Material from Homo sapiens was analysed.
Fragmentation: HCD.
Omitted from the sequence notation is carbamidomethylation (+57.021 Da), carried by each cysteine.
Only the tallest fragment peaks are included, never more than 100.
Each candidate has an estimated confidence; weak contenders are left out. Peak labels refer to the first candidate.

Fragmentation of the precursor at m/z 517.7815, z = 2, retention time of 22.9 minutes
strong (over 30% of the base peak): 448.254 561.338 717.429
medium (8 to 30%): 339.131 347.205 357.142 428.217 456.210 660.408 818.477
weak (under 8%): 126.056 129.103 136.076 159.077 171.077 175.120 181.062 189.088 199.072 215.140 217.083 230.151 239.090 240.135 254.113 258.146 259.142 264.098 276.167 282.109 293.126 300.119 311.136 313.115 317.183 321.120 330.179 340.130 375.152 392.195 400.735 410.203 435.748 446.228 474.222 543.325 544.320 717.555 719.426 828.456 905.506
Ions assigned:
m/z 175.120: y1 +R
m/z 276.167: y2 +T
m/z 347.205: y3 +A
m/z 448.254: y4 +T
m/z 561.338: y5 +L
m/z 660.408: y6 +V
m/z 717.429: y7 +G
m/z 818.477: y8 +T
m/z 905.506: y9 +S
m/z 217.083: b2 +Q[Deamidated]S
m/z 375.152: b4 +TG
m/z 474.222: b5 +V
m/z 259.142: y2-NH3
m/z 330.179: y3-NH3
m/z 543.325: y5-H2O
m/z 400.735: y8-H2O²⁺
m/z 199.072: b2-H2O
m/z 300.119: b3-H2O
m/z 357.142: b4-H2O
m/z 456.210: b5-H2O
m/z 189.088: a2
m/z 446.228: a5
m/z 159.077: internal-TG
m/z 215.140: internal-LT
m/z 240.135: internal-TGV-H2O
m/z 258.146: internal-TGV
Putative peptide: Q[Deamidated]STGVLTATR, 99%
Mods: deamidation on Q1 | Chemical formula: C42H75N13O17 | Mass error: +7.8 ppm | Intensity explained: 78% | Cleavages seen: 9 of 9 | From protein: Protein EVI2A (EVI2A, P22794) | Taxon: Homo sapiens | Order taken from the database: none